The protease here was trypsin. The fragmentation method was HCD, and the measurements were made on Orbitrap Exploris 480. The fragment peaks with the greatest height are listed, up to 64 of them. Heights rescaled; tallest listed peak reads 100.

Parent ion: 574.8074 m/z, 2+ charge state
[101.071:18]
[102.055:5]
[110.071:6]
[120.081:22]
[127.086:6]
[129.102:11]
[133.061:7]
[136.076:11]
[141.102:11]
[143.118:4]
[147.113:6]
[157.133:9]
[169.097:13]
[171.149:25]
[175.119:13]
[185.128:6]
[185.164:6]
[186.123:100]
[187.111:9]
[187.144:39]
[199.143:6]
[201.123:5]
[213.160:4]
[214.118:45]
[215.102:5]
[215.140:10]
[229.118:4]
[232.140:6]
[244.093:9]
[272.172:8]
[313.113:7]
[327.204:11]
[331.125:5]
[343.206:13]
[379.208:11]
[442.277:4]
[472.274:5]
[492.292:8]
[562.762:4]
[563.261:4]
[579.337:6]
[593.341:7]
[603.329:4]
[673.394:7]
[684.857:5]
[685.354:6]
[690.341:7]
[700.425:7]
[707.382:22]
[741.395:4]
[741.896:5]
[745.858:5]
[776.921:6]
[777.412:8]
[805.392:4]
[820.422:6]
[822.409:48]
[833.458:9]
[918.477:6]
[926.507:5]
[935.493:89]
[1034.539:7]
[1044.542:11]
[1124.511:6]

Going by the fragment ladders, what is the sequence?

Since the precursor at m/z 574.8074 has charge 2+, its neutral mass is 1147.600 Da.

For the y series, read from the C-terminus and start from water plus a proton (19.018):
y1 175.119: +156.101 = R
y2 232.140: +57.021 = G
y3 379.208: +147.068 = F
y4 492.292: +113.084 = L/I
y5 593.341: +101.049 = T
y6 707.382: +114.041 = N
y7 822.409: +115.027 = D
y8 935.493: +113.084 = L/I
What remains between the final y ion and the whole peptide (MH+)? 213.11 = a gap that may be G + R, or N + V (this step gives no order)

b series | from N-terminus | start H+ (1.007):
b2 214.118: +213.111 = a gap that may be G + R, or N + V (this step gives no order)
b3 327.204: +113.086 = L/I

Combined: [213.111 Da]LDNTLFGR. These steps give only the mass of each gap. Any L could be I.

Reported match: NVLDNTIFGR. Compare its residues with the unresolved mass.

213.111 = NV (calculated 213.111)
The whole peptide comes to 1147.599 Da, against 1147.600 measured.

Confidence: 99%
Assigned peaks: 120.08 (imm. F); 175.12 (y1); 185.16 (internal VL-28); 186.12 (a2); 187.14 (internal TI-28); 201.12 (internal LD-28); 213.16 (internal VL); 214.12 (b2); 215.14 (internal TI); 229.12 (internal LD); 232.14 (y2); 313.11 (internal DNT-18); 327.20 (b3); 331.13 (internal DNT); 379.21 (y3); 492.29 (y4); 593.34 (y5); 707.38 (y6); 822.41 (y7); 935.49 (y8)